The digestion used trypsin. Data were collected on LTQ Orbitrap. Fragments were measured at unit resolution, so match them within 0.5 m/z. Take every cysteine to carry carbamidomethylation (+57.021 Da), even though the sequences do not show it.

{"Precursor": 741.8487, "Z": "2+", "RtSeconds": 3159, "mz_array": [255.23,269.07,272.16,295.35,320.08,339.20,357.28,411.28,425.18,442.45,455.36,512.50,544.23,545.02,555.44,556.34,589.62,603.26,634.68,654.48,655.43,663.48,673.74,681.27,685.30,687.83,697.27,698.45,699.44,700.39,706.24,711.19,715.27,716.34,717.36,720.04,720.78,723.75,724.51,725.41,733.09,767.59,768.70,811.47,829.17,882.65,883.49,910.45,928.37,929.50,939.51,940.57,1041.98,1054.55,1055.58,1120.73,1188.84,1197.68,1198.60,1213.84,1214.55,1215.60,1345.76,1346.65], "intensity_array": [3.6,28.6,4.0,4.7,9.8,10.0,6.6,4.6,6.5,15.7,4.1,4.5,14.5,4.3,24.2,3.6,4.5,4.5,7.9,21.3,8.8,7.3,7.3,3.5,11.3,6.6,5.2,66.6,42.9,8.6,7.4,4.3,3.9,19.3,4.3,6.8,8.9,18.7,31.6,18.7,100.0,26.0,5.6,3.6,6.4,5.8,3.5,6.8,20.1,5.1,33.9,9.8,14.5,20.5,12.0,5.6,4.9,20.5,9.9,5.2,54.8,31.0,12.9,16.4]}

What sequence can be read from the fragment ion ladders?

Given a precursor m/z of 741.8487 and a charge of 2+, the neutral mass equals 1481.683 Da.

We read the y series from the C-terminus, starting from water plus a proton (19.018):
y2 295.35: +276.33 = a gap that fits E + F, or E + M(+15.99), or L/I + Y (order open)
y3 442.45: +147.10 = F
y4 555.44: +112.99 = L/I
y5 654.48: +99.04 = V
y6 767.59: +113.11 = L/I
y7 882.65: +115.06 = D
y8 939.51: +56.86 = G
y9 1054.55: +115.04 = D
y10 1214.55: +160.00 = C(+57.02)
y11 1345.76: +131.21 = M
Step from the last y ion to MH+: 136.93 = H

The b series goes from the N-terminus, and its starting value is a proton (1.007):
b2 269.07: +268.06 = a gap that fits H + M (order open)
b4 544.23: +275.16 = a gap that fits C(+57.02) + D, or F + K/Q, or K/Q + M(+15.99) (order open)
b6 716.34: +172.11 = a gap that fits A + T, or D + G (order open)
b7 829.17: +112.83 = L/I
b8 928.37: +99.20 = V

These steps get as far as HMCDGDLVLF<276.33>, leaving the gaps open. Any L could be I.

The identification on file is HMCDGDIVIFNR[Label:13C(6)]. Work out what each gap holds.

- NR[Label:13C(6)]: calculated 276.164, observed 276.33
Calculated mass 1481.685 Da; observed 1481.683 Da.

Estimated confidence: almost certain
What each peak is: 269.07 is b2, 295.35 is y2, 411.28 is b3-H2O, 425.18 is y3-NH3, 442.45 is y3, 544.23 is b4, 555.44 is y4, 556.34 is y4 13C, 654.48 is y5, 655.43 is y5 13C, 716.34 is b6, 717.36 is b6 13C, 733.09 is precursor-H2O^2, 767.59 is y6, 768.70 is y6 13C, 811.47 is b7-H2O, 829.17 is b7, 882.65 is y7, 883.49 is y7 13C, 910.45 is b8-H2O, 928.37 is b8, 929.50 is b8 13C, 939.51 is y8, 940.57 is y8 13C, 1054.55 is y9, 1055.58 is y9 13C, 1197.68 is y10-NH3, 1198.60 is y10-NH3 13C, 1214.55 is y10, 1215.60 is y10 13C, 1345.76 is y11